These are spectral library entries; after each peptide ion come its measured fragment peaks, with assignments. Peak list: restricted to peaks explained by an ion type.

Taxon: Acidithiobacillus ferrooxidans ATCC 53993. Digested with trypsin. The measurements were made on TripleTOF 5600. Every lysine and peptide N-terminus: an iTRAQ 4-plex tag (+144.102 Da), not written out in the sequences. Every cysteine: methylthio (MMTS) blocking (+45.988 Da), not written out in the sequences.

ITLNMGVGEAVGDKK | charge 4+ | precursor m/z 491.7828
- [1091.6202,22] <y8>
- [905.5633,27] <y6>
- [834.5273,13] <y5>
- [774.4215,25] <b6>
- [757.4033,9] <b6-NH3>
- [735.4549,53] <y4>
- [717.4180,14] <b5>
- [678.4412,6] <y3>
- [586.3637,100] <b4>
- [563.4120,60] <y2>
- [558.3707,12] <a4>
- [472.3214,29] <b3>
- [454.3112,10] <b3-H2O>
- [444.3315,11] <a3>
- [359.2413,25] <b2>
- [341.2310,11] <b2-H2O>
- [291.2172,36] <y1>
- [258.1955,17] <b1>
- [258.1098,13] <int GEA>
- [230.1992,10] <a1>
- [145.1106,28] <whole tag>
- [104.0551,12] <M immonium>
ID confidence: 99%

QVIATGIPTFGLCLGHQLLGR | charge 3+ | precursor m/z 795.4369
- [1557.7982,50] <y14>
- [1460.7412,34] <y13>
- [1212.6262,63] <y11>
- [893.5321,33] <y8>
- [827.5135,80] <b7>
- [780.4449,76] <y7>
- [723.4086,39] <y6>
- [714.4193,100] <b6>
- [696.4233,79] <b6-H2O>
- [586.3611,56] <y5>
- [556.3558,60] <b4>
- [485.3142,55] <b3>
- [458.3056,42] <y4>
- [372.2404,99] <b2>
- [273.1654,73] <b1>
- [120.0816,55] <F immonium>
- [110.0711,48] <H immonium>
ID confidence: 99%